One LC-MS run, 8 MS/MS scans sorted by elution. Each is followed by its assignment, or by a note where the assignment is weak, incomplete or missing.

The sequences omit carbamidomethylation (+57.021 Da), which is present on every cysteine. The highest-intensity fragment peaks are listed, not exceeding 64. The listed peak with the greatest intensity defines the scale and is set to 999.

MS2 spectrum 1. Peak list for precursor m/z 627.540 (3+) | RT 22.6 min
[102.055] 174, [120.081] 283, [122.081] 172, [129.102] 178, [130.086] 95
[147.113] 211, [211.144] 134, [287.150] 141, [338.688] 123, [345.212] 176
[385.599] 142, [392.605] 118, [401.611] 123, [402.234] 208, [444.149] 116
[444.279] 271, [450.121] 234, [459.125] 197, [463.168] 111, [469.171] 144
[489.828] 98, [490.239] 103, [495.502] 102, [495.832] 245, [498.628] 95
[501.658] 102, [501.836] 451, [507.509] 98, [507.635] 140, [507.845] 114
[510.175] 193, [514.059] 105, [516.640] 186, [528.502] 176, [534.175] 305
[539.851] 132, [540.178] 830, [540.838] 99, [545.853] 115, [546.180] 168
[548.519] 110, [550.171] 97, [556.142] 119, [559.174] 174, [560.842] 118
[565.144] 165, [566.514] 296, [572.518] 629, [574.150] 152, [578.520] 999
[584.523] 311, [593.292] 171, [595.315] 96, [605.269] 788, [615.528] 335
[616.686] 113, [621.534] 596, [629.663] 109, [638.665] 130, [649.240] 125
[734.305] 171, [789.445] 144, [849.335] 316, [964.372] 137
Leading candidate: FRGEDEDDDDRDDDE with a calcium ion in place of two protons (+37.947 Da); the site is not settled
Confidence: 0.90
Also possible: -
Peak assignments:
[102.055] 174 [E immonium], [120.081] 283 [F immonium], [122.081] 172 [unassigned], [129.102] 178 [unassigned], [130.086] 95 [unassigned]
[147.113] 211 [unassigned], [211.144] 134 [unassigned], [287.150] 141 [b2-NH3], [338.688] 123 [unassigned], [345.212] 176 [unassigned]
[385.599] 142 [unassigned], [392.605] 118 [y6-H2O^2], [401.611] 123 [y6^2], [402.234] 208 [unassigned], [444.149] 116 [unassigned]
[444.279] 271 [unassigned], [450.121] 234 [y7-H2O^2], [459.125] 197 [y7^2], [463.168] 111 [unassigned], [469.171] 144 [unassigned]
[489.828] 98 [unassigned], [490.239] 103 [b4], [495.502] 102 [unassigned], [495.832] 245 [unassigned], [498.628] 95 [unassigned]
[501.658] 102 [unassigned], [501.836] 451 [unassigned], [507.509] 98 [unassigned], [507.635] 140 [y8-H2O^2], [507.845] 114 [unassigned]
[510.175] 193 [unassigned], [514.059] 105 [unassigned], [516.640] 186 [y8^2], [528.502] 176 [unassigned], [534.175] 305 [unassigned]
[539.851] 132 [unassigned], [540.178] 830 [unassigned], [540.838] 99 [unassigned], [545.853] 115 [unassigned], [546.180] 168 [unassigned]
[548.519] 110 [unassigned], [550.171] 97 [unassigned], [556.142] 119 [unassigned], [559.174] 174 [unassigned], [560.842] 118 [unassigned]
[565.144] 165 [y9-H2O^2], [566.514] 296 [unassigned], [572.518] 629 [unassigned], [574.150] 152 [y9^2], [578.520] 999 [unassigned]
[584.523] 311 [unassigned], [593.292] 171 [unassigned], [595.315] 96 [unassigned], [605.269] 788 [b5], [615.528] 335 [unassigned]
[616.686] 113 [b10^2], [621.534] 596 [prec-H2O^3], [629.663] 109 [y10-H2O^2], [638.665] 130 [y10^2], [649.240] 125 [y5]
[734.305] 171 [b6], [789.445] 144 [unassigned], [849.335] 316 [b7], [964.372] 137 [b8]

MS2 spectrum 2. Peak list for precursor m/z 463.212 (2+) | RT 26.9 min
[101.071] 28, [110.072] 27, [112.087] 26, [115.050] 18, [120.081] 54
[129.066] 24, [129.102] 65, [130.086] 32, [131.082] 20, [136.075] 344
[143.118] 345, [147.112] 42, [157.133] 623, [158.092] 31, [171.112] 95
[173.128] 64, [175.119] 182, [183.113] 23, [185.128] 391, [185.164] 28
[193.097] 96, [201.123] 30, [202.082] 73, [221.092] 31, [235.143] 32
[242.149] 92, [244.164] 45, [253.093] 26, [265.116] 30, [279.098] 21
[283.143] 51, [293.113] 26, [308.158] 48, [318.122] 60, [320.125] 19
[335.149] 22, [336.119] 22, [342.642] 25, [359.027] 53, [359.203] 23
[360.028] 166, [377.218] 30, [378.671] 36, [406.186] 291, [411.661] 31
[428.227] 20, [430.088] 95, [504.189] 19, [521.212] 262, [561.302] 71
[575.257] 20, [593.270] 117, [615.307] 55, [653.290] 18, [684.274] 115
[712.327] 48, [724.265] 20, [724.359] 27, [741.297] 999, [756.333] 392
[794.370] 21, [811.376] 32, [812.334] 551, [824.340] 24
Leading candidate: LAGYDACR
Confidence: 0.99
Also possible: -
Modified residues: only the fixed ones
Formula: C38H60N12O13S
Bond coverage: 7 of 7
Taxon: Marchantia polymorpha
Peak assignments:
[101.071] 28 [internal AG-CO], [110.072] 27 [unassigned], [112.087] 26 [R-NH3 immonium], [115.050] 18 [unassigned], [120.081] 54 [unassigned]
[129.066] 24 [internal AG], [129.102] 65 [unassigned], [130.086] 32 [unassigned], [131.082] 20 [unassigned], [136.075] 344 [Y immonium]
[143.118] 345 [unassigned], [147.112] 42 [unassigned], [157.133] 623 [a2], [158.092] 31 [y1-NH3], [171.112] 95 [unassigned]
[173.128] 64 [unassigned], [175.119] 182 [y1], [183.113] 23 [unassigned], [185.128] 391 [b2], [185.164] 28 [unassigned]
[193.097] 96 [internal GY-CO], [201.123] 30 [unassigned], [202.082] 73 [unassigned], [221.092] 31 [internal GY], [235.143] 32 [unassigned]
[242.149] 92 [b3], [244.164] 45 [unassigned], [253.093] 26 [unassigned], [265.116] 30 [unassigned], [279.098] 21 [internal YD]
[283.143] 51 [unassigned], [293.113] 26 [unassigned], [308.158] 48 [unassigned], [318.122] 60 [y2-NH3], [320.125] 19 [unassigned]
[335.149] 22 [y2], [336.119] 22 [internal GYD], [342.642] 25 [y5^2], [359.027] 53 [unassigned], [359.203] 23 [unassigned]
[360.028] 166 [unassigned], [377.218] 30 [unassigned], [378.671] 36 [unassigned], [406.186] 291 [y3], [411.661] 31 [unassigned]
[428.227] 20 [unassigned], [430.088] 95 [unassigned], [504.189] 19 [y4-NH3], [521.212] 262 [y4], [561.302] 71 [unassigned]
[575.257] 20 [unassigned], [593.270] 117 [unassigned], [615.307] 55 [unassigned], [653.290] 18 [unassigned], [684.274] 115 [y5]
[712.327] 48 [unassigned], [724.265] 20 [y6-NH3], [724.359] 27 [unassigned], [741.297] 999 [y6], [756.333] 392 [unassigned]
[794.370] 21 [unassigned], [811.376] 32 [unassigned], [812.334] 551 [y7], [824.340] 24 [unassigned]

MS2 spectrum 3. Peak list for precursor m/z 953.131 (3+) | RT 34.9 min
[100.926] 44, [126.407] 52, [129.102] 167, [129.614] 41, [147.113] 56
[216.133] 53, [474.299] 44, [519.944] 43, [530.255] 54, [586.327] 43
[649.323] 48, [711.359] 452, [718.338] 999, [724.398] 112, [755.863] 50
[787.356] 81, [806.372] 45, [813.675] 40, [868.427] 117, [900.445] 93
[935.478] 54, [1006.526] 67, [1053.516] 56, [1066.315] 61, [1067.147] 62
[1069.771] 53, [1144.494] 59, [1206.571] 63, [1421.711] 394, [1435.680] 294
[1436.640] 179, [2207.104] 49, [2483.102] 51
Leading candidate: GYRVWSSLGDQWSDLMGPAAGARTFK as its M+1 isotope
Confidence: 0.60
Also possible: -
Peak assignments:
[100.926] 44 [unassigned], [126.407] 52 [unassigned], [129.102] 167 [y1-H2O], [129.614] 41 [unassigned], [147.113] 56 [y1]
[216.133] 53 [unassigned], [474.299] 44 [unassigned], [519.944] 43 [unassigned], [530.255] 54 [unassigned], [586.327] 43 [unassigned]
[649.323] 48 [unassigned], [711.359] 452 [y14^2], [718.338] 999 [b12^2], [724.398] 112 [unassigned], [755.863] 50 [unassigned]
[787.356] 81 [unassigned], [806.372] 45 [unassigned], [813.675] 40 [unassigned], [868.427] 117 [y16^2], [900.445] 93 [unassigned]
[935.478] 54 [unassigned], [1006.526] 67 [unassigned], [1053.516] 56 [unassigned], [1066.315] 61 [unassigned], [1067.147] 62 [unassigned]
[1069.771] 53 [unassigned], [1144.494] 59 [unassigned], [1206.571] 63 [unassigned], [1421.711] 394 [y14], [1435.680] 294 [b12]
[1436.640] 179 [unassigned], [2207.104] 49 [unassigned], [2483.102] 51 [unassigned]

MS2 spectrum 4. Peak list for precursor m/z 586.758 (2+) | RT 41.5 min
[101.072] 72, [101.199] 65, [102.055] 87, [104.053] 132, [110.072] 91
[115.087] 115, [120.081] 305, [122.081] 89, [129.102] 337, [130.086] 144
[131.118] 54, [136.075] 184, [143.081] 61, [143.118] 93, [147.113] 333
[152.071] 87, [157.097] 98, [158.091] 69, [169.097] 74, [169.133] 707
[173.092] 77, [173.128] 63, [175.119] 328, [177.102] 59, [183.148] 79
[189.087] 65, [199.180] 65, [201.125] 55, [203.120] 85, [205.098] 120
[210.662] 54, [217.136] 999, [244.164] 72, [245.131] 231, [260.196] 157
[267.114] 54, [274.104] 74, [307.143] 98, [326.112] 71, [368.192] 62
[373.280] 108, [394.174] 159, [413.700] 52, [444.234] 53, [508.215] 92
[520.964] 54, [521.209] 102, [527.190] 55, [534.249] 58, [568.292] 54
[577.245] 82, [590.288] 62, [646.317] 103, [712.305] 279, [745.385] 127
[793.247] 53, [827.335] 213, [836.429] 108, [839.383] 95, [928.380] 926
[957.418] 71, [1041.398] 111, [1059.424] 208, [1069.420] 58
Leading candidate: IMTDGFNSCK
Confidence: 0.99
Also possible: -
Modified residues: only the fixed ones
Formula: C48H77N13O17S2
Bond coverage: 8 of 9
Taxon: Marchantia polymorpha
Peak assignments:
[101.072] 72 [unassigned], [101.199] 65 [unassigned], [102.055] 87 [unassigned], [104.053] 132 [M immonium], [110.072] 91 [unassigned]
[115.087] 115 [unassigned], [120.081] 305 [F immonium], [122.081] 89 [unassigned], [129.102] 337 [y1-H2O], [130.086] 144 [y1-NH3]
[131.118] 54 [unassigned], [136.075] 184 [unassigned], [143.081] 61 [unassigned], [143.118] 93 [unassigned], [147.113] 333 [y1]
[152.071] 87 [unassigned], [157.097] 98 [unassigned], [158.091] 69 [unassigned], [169.097] 74 [unassigned], [169.133] 707 [unassigned]
[173.092] 77 [unassigned], [173.128] 63 [unassigned], [175.119] 328 [unassigned], [177.102] 59 [internal GF-CO], [183.148] 79 [unassigned]
[189.087] 65 [unassigned], [199.180] 65 [unassigned], [201.125] 55 [unassigned], [203.120] 85 [unassigned], [205.098] 120 [internal GF]
[210.662] 54 [unassigned], [217.136] 999 [a2], [244.164] 72 [unassigned], [245.131] 231 [b2], [260.196] 157 [unassigned]
[267.114] 54 [unassigned], [274.104] 74 [internal TDG], [307.143] 98 [y2], [326.112] 71 [unassigned], [368.192] 62 [unassigned]
[373.280] 108 [unassigned], [394.174] 159 [y3], [413.700] 52 [unassigned], [444.234] 53 [unassigned], [508.215] 92 [y4]
[520.964] 54 [unassigned], [521.209] 102 [y9-H2O^2], [527.190] 55 [unassigned], [534.249] 58 [unassigned], [568.292] 54 [unassigned]
[577.245] 82 [unassigned], [590.288] 62 [unassigned], [646.317] 103 [unassigned], [712.305] 279 [y6], [745.385] 127 [unassigned]
[793.247] 53 [unassigned], [827.335] 213 [y7], [836.429] 108 [unassigned], [839.383] 95 [unassigned], [928.380] 926 [y8]
[957.418] 71 [unassigned], [1041.398] 111 [unassigned], [1059.424] 208 [y9], [1069.420] 58 [unassigned]

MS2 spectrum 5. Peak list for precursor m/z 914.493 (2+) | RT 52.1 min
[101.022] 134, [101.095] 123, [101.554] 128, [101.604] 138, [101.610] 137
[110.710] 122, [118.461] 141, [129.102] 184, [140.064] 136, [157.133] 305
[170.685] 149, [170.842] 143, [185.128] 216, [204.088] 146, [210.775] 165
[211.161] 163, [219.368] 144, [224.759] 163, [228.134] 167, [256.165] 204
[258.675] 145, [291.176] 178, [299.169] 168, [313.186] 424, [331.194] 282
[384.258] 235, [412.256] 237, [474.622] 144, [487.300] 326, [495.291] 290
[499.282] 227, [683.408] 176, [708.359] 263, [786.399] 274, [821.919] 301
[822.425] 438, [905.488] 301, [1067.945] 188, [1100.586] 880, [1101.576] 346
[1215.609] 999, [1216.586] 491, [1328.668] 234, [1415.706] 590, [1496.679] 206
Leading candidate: AIAGVSLN[Deamidated]GTNNQVRPSK as its M+1 isotope
Confidence: 0.75
Also possible: -
Peak assignments:
[101.022] 134 [unassigned], [101.095] 123 [unassigned], [101.554] 128 [unassigned], [101.604] 138 [unassigned], [101.610] 137 [unassigned]
[110.710] 122 [unassigned], [118.461] 141 [unassigned], [129.102] 184 [y1-H2O], [140.064] 136 [unassigned], [157.133] 305 [a2]
[170.685] 149 [unassigned], [170.842] 143 [unassigned], [185.128] 216 [b2], [204.088] 146 [unassigned], [210.775] 165 [unassigned]
[211.161] 163 [unassigned], [219.368] 144 [unassigned], [224.759] 163 [unassigned], [228.134] 167 [internal QV], [256.165] 204 [b3]
[258.675] 145 [unassigned], [291.176] 178 [unassigned], [299.169] 168 [unassigned], [313.186] 424 [b4], [331.194] 282 [y3]
[384.258] 235 [a5], [412.256] 237 [b5], [474.622] 144 [unassigned], [487.300] 326 [y4], [495.291] 290 [unassigned]
[499.282] 227 [b6], [683.408] 176 [unassigned], [708.359] 263 [y13^2], [786.399] 274 [y15^2], [821.919] 301 [y16^2]
[822.425] 438 [y16^2 isotope], [905.488] 301 [prec-NH3^2], [1067.945] 188 [unassigned], [1100.586] 880 [y10], [1101.576] 346 [unassigned]
[1215.609] 999 [y11], [1216.586] 491 [unassigned], [1328.668] 234 [y12], [1415.706] 590 [y13], [1496.679] 206 [unassigned]

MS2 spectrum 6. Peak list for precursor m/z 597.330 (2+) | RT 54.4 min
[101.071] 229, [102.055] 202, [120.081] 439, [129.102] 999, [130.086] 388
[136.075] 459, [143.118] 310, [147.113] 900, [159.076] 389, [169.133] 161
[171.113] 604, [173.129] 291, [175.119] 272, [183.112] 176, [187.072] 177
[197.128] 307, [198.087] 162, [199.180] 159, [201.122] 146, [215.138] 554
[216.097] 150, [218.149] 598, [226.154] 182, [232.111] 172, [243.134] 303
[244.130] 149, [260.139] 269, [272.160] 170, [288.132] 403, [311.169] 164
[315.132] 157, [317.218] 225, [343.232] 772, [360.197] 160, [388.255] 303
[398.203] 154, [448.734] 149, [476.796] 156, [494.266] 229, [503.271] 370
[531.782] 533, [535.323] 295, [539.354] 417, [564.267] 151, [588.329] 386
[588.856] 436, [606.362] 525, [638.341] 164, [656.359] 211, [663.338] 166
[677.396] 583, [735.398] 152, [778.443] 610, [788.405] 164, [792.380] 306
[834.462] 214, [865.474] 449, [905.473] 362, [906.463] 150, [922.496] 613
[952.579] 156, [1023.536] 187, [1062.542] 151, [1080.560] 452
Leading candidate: LGTGSTAAFAVAK
Confidence: 0.99
Also possible: -
Modified residues: none
Formula: C53H88N14O17
Bond coverage: 12 of 12
Taxon: Marchantia polymorpha
Peak assignments:
[101.071] 229 [unassigned], [102.055] 202 [unassigned], [120.081] 439 [F immonium], [129.102] 999 [y1-H2O], [130.086] 388 [y1-NH3]
[136.075] 459 [unassigned], [143.118] 310 [a2], [147.113] 900 [y1], [159.076] 389 [internal GT], [169.133] 161 [unassigned]
[171.113] 604 [b2], [173.129] 291 [unassigned], [175.119] 272 [unassigned], [183.112] 176 [unassigned], [187.072] 177 [unassigned]
[197.128] 307 [unassigned], [198.087] 162 [internal GTG-H2O], [199.180] 159 [unassigned], [201.122] 146 [y2-NH3], [215.138] 554 [unassigned]
[216.097] 150 [internal GTG], [218.149] 598 [y2], [226.154] 182 [unassigned], [232.111] 172 [unassigned], [243.134] 303 [unassigned]
[244.130] 149 [internal TAA], [260.139] 269 [unassigned], [272.160] 170 [b3], [288.132] 403 [unassigned], [311.169] 164 [b4-H2O]
[315.132] 157 [unassigned], [317.218] 225 [y3], [343.232] 772 [unassigned], [360.197] 160 [unassigned], [388.255] 303 [y4]
[398.203] 154 [b5-H2O], [448.734] 149 [unassigned], [476.796] 156 [unassigned], [494.266] 229 [unassigned], [503.271] 370 [y11-H2O^2]
[531.782] 533 [y12-H2O^2], [535.323] 295 [y5], [539.354] 417 [unassigned], [564.267] 151 [unassigned], [588.329] 386 [prec-H2O^2]
[588.856] 436 [unassigned], [606.362] 525 [y6], [638.341] 164 [unassigned], [656.359] 211 [unassigned], [663.338] 166 [unassigned]
[677.396] 583 [y7], [735.398] 152 [unassigned], [778.443] 610 [y8], [788.405] 164 [unassigned], [792.380] 306 [unassigned]
[834.462] 214 [unassigned], [865.474] 449 [y9], [905.473] 362 [y10-NH3], [906.463] 150 [unassigned], [922.496] 613 [y10]
[952.579] 156 [unassigned], [1023.536] 187 [y11], [1062.542] 151 [y12-H2O], [1080.560] 452 [y12]

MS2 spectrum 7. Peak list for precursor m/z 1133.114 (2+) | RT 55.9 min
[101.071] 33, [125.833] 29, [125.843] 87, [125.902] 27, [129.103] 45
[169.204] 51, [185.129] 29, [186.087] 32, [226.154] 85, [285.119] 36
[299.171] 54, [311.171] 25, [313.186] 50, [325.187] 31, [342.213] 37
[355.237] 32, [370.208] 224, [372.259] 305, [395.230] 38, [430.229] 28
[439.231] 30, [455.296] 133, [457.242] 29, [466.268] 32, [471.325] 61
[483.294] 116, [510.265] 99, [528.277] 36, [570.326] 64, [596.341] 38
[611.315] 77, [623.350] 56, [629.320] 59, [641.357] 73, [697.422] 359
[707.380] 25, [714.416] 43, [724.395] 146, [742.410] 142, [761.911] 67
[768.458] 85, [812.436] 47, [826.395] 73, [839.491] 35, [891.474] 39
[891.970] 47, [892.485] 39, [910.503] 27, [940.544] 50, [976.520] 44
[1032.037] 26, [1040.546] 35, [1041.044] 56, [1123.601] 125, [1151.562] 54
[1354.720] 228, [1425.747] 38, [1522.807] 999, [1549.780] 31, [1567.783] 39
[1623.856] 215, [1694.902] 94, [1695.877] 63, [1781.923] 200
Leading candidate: LAQGISATPAPTSETAAPEVPKK as its M+1 isotope
Confidence: 0.99
Also possible: -
Modified residues: none
Formula: C99H166N26O34
Bond coverage: 14 of 22
Taxon: Marchantia polymorpha
Peak assignments:
[101.071] 33 [Q immonium], [125.833] 29 [unassigned], [125.843] 87 [unassigned], [125.902] 27 [unassigned], [129.103] 45 [y1-H2O]
[169.204] 51 [unassigned], [185.129] 29 [b2], [186.087] 32 [internal QG], [226.154] 85 [internal PK], [285.119] 36 [unassigned]
[299.171] 54 [internal QGI], [311.171] 25 [unassigned], [313.186] 50 [b3], [325.187] 31 [unassigned], [342.213] 37 [a4]
[355.237] 32 [y3-NH3], [370.208] 224 [b4], [372.259] 305 [y3], [395.230] 38 [unassigned], [430.229] 28 [unassigned]
[439.231] 30 [unassigned], [455.296] 133 [a5], [457.242] 29 [unassigned], [466.268] 32 [b5-NH3], [471.325] 61 [y4]
[483.294] 116 [b5], [510.265] 99 [unassigned], [528.277] 36 [unassigned], [570.326] 64 [b6], [596.341] 38 [unassigned]
[611.315] 77 [unassigned], [623.350] 56 [b7-H2O], [629.320] 59 [unassigned], [641.357] 73 [b7], [697.422] 359 [y6]
[707.380] 25 [unassigned], [714.416] 43 [a8], [724.395] 146 [b8-H2O], [742.410] 142 [b8], [761.911] 67 [y15^2]
[768.458] 85 [y7], [812.436] 47 [y16^2], [826.395] 73 [unassigned], [839.491] 35 [y8], [891.474] 39 [y18^2]
[891.970] 47 [y18^2 isotope], [892.485] 39 [b10-H2O], [910.503] 27 [b10], [940.544] 50 [y9], [976.520] 44 [y20^2]
[1032.037] 26 [y21-NH3^2], [1040.546] 35 [y21^2], [1041.044] 56 [y21^2 isotope], [1123.601] 125 [prec-H2O^2], [1151.562] 54 [unassigned]
[1354.720] 228 [y13], [1425.747] 38 [unassigned], [1522.807] 999 [y15], [1549.780] 31 [b17-H2O], [1567.783] 39 [b17]
[1623.856] 215 [y16], [1694.902] 94 [y17], [1695.877] 63 [unassigned], [1781.923] 200 [y18]

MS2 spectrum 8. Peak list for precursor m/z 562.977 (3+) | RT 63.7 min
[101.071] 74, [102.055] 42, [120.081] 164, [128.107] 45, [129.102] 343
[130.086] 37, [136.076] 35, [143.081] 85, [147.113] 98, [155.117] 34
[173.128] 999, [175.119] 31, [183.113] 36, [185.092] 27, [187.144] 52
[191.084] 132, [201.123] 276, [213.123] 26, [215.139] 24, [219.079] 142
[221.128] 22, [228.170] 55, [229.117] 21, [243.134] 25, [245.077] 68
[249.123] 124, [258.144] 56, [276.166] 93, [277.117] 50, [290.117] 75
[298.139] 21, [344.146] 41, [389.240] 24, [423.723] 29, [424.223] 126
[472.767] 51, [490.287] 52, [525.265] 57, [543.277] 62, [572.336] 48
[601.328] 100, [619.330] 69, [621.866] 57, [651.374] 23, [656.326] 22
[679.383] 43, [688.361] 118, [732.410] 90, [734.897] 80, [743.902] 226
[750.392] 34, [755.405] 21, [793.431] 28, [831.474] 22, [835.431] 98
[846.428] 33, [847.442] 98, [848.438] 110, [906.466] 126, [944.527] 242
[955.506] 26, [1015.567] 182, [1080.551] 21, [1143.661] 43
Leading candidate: TVEDVKAP[Oxidation]VIETIEK
Confidence: 0.90
Also possible: -
Modified residues: oxidation on P8
Formula: C74H127N17O27
Bond coverage: 13 of 14
Peak assignments:
[101.071] 74 [unassigned], [102.055] 42 [E immonium], [120.081] 164 [unassigned], [128.107] 45 [unassigned], [129.102] 343 [y1-H2O]
[130.086] 37 [y1-NH3], [136.076] 35 [unassigned], [143.081] 85 [unassigned], [147.113] 98 [y1], [155.117] 34 [unassigned]
[173.128] 999 [a2], [175.119] 31 [unassigned], [183.113] 36 [b2-H2O], [185.092] 27 [internal AP[Oxidation]], [187.144] 52 [internal TI-CO]
[191.084] 132 [unassigned], [201.123] 276 [b2], [213.123] 26 [internal P[Oxidation]V], [215.139] 24 [internal TI], [219.079] 142 [unassigned]
[221.128] 22 [unassigned], [228.170] 55 [internal VK], [229.117] 21 [internal VE], [243.134] 25 [internal IE], [245.077] 68 [internal ED]
[249.123] 124 [unassigned], [258.144] 56 [y2-H2O], [276.166] 93 [unassigned], [277.117] 50 [unassigned], [290.117] 75 [unassigned]
[298.139] 21 [unassigned], [344.146] 41 [internal VED], [389.240] 24 [y3], [423.723] 29 [unassigned], [424.223] 126 [unassigned]
[472.767] 51 [y8^2], [490.287] 52 [y4], [525.265] 57 [unassigned], [543.277] 62 [unassigned], [572.336] 48 [y10^2]
[601.328] 100 [unassigned], [619.330] 69 [y5], [621.866] 57 [y11^2], [651.374] 23 [unassigned], [656.326] 22 [unassigned]
[679.383] 43 [y12^2], [688.361] 118 [unassigned], [732.410] 90 [y6], [734.897] 80 [y13-H2O^2], [743.902] 226 [y13^2]
[750.392] 34 [unassigned], [755.405] 21 [unassigned], [793.431] 28 [y14^2], [831.474] 22 [y7], [835.431] 98 [unassigned]
[846.428] 33 [unassigned], [847.442] 98 [unassigned], [848.438] 110 [unassigned], [906.466] 126 [unassigned], [944.527] 242 [y8]
[955.506] 26 [b9], [1015.567] 182 [y9], [1080.551] 21 [unassigned], [1143.661] 43 [y10]

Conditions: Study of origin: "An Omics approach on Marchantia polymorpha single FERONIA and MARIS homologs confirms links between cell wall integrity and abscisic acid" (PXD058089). Organism: Marchantia polymorpha. The study compares Marchantia polymorpha knock-down mutants of the FERONIA homolog (Mpfer-1) and the MARIS homolog (Mpmri-1) with wild-type Tak-1 and Tak-2 by transcriptomics and proteomics. It asks how these cell wall integrity components regulate defense and abscisic acid responses. Experimental condition: run type: fraction series; material: thallus with rhizoids; pooled conditions: Tak-1, Tak-2, Mpfer-1, Mpmri-1; extract: strong cation exchange fractionation; fraction: SCX fraction 6. The digesting enzyme was trypsin. The peptide ions were fragmented by HCD; the mass spectrometer was Q Exactive Plus.